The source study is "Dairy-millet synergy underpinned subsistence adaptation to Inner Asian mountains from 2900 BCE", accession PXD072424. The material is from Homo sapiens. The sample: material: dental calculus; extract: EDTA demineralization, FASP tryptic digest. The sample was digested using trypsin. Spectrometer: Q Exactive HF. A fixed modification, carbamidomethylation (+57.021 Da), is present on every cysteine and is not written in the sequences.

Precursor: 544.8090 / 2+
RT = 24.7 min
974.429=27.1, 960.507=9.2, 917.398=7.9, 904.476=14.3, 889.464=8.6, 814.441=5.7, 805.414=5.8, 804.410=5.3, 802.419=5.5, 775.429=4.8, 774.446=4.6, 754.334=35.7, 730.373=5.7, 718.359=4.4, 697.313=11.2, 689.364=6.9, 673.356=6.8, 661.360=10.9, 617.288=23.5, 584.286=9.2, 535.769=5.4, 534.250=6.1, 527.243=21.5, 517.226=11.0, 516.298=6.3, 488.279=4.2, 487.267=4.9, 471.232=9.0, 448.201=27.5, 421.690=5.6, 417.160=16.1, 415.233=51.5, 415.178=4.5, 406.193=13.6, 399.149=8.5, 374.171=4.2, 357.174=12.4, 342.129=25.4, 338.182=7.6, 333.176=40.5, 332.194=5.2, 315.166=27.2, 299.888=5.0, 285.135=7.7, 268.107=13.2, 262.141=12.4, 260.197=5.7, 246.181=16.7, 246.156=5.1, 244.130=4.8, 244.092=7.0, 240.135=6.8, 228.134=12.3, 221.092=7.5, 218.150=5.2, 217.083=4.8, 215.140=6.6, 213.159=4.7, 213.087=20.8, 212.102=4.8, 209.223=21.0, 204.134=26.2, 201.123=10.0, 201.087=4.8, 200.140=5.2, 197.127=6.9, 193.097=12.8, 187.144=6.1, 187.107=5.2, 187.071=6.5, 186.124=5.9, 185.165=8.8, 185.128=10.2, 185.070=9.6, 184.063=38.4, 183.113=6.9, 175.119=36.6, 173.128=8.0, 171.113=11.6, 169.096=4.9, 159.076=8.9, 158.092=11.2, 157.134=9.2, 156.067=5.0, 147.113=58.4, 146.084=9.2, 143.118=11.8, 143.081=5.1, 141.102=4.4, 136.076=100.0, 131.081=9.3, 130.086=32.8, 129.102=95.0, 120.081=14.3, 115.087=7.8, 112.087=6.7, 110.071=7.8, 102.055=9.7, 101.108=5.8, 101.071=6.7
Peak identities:
| m/z | ion |
|---|---|
| 175.119 | y1 +R |
| 246.156 | y2 +A |
| 661.360 | y7 |
| 774.446 | y8 +L |
| 889.464 | y9 +D |
| 960.507 | y10 +A |
| 200.140 | b2 +KA |
| 315.166 | b3 +D |
| 158.092 | y1-NH3 |
| 183.113 | b2-NH3 |
| 101.108 | a1 |
| 112.087 | imm. R-NH3 |
Candidates:
1) KADLSGITGAR [85%]
Molecular formula: C45H81N15O16 | Error: +4.5 ppm | Intensity explained: 10% | Neutral mass: 1087.603 Da | Termini: one end was not made by the enzyme